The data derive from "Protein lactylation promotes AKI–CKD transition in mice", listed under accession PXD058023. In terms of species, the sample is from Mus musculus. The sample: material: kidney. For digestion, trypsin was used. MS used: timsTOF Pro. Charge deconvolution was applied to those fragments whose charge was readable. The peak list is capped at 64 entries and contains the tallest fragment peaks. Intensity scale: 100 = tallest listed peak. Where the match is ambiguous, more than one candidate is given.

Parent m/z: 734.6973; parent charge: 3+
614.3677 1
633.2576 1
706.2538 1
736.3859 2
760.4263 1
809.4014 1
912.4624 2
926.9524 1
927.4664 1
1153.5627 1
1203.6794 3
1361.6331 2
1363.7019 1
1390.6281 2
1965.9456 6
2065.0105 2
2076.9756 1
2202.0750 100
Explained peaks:
p+ 2202.08
y17+ 1965.95
y8+ 912.46
y18+ 2065.01
b10+ 1153.56
Peptide: HVNPK(+86.04)ASDAFHFFQSGQAK (0.35) or other (0.65)
Observed mass: 2201.070 Da